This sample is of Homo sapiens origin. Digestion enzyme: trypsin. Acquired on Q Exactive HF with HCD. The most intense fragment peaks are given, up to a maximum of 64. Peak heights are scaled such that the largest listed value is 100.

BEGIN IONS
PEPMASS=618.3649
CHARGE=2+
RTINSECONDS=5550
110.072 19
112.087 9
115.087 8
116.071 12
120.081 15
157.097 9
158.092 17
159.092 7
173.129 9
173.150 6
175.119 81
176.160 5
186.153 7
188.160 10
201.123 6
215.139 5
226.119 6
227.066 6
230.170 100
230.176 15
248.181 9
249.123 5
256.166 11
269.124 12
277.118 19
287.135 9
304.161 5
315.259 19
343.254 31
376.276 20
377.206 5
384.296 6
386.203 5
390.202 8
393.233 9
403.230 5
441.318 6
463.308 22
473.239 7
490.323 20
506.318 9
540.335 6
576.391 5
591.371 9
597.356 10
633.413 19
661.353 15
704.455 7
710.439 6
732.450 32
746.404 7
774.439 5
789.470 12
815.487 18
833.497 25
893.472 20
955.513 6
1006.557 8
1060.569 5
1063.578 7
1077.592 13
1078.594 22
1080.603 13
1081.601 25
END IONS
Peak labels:
- 175.12: y1 +R
- 304.16: y2 +E
- 403.23: y3 +V
- 746.40: y6 +ELT
- 893.47: y7 +F
- 343.25: b1 +[+229.1629]-L
- 490.32: b2 +F
- 732.45: b4 +EL
- 833.50: b5 +T
- 158.09: y1-NH3
- 287.14: y2-NH3
- 386.20: y3-NH3
- 815.49: b5-H2O
- 315.26: a1
- 591.37: a3
- 704.46: a4
- 390.20: internal FEL
- 112.09: immonium R-NH3
- 120.08: immonium F
- 230.17: whole tag
Proposed sequence: [+229.1629]-LFELTVER, almost certain
Modified residues: a TMT 6/10/11-plex tag on the N-terminus; Formula: C54[13C]4H95N12[15N]O16; Precursor mass error: +2.3 ppm; Matched intensity: 50%; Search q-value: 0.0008; Source protein: VIP36-like protein (LMAN2L, Q9H0V9); Residues: 271-278; Protein's organism: Homo sapiens; Precursor neutral mass: 1234.715 Da
Apparently also in the isolation window: [+229.1629]-M[+15.9949]LNGLEDSIGLSK[+229.1629], 3+, precursor 617.68. Ions: y1 376.28, y2 463.31, y3 576.39, y4 633.41, b4 661.35, b5 774.44, y8 1077.59